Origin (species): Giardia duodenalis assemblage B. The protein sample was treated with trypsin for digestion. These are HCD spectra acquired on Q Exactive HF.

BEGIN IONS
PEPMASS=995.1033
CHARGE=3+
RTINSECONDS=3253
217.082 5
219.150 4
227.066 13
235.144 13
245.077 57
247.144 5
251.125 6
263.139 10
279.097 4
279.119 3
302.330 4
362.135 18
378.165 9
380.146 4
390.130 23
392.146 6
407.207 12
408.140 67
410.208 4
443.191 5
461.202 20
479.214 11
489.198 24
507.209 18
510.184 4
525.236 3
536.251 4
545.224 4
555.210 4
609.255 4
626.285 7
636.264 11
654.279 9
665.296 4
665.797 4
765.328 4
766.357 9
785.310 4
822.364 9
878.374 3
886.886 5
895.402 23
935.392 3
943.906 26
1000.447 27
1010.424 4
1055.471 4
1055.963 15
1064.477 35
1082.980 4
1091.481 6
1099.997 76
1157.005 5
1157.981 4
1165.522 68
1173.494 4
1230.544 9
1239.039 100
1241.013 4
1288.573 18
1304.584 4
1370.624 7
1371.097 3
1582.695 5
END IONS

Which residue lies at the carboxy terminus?
That is arginine (R).

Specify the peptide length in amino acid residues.
It has 24 residues.

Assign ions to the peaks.
a2 217.082, int(VF-CO) 219.150, b2-H2O 227.066, int(YV-CO) 235.144, b2 245.077, int(VF) 247.144, int(YV) 263.139, int(DY) 279.097, int(FM) 279.119, int(DYV) 378.165, a3 380.146, b3-H2O 390.130, y3 407.207, b3 408.140, int(YVF) 410.208, a4 479.214, b4-H2O 489.198, b4 507.209, int(DYVF) 525.236, y4 536.251, a5 626.285, b5-H2O 636.264, b5 654.279, y10(2+) 665.296, y10(2+) 13C 665.797, y6 766.357, b6 785.310, y13(2+) 822.364, y7-NH3 878.374, y14(2+) 886.886, y7 895.402, y15-NH3(2+) 935.392, y15(2+) 943.906, y16(2+) 1000.447, y8 1010.424, y17-H2O(2+) 1055.471, y17-NH3(2+) 1055.963, y17(2+) 1064.477, y18-NH3(2+) 1091.481, y18(2+) 1099.997, y19-NH3(2+) 1157.005, y19(2+) 1165.522, y9 1173.494, y20-NH3(2+) 1230.544, y20(2+) 1239.039, y21(2+) 1288.573

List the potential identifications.
EDYVFMAQLNENAERYDEMVETMR
P(correct): 99%

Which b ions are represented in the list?
b2, b3, b4, b5 and b6.

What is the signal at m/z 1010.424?
The peak at m/z 1010.424 is the ion y8, which here means the last 8 residues (DEMVETMR), charge 1+.

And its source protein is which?
14-3-3 protein (QR46_1908, A0A132NVK0), residues 8 to 31.

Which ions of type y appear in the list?
y3, y4, y6, y7, y8, y9, y10, y13, y14, y15, y16, y17, y18, y19, y20 and y21.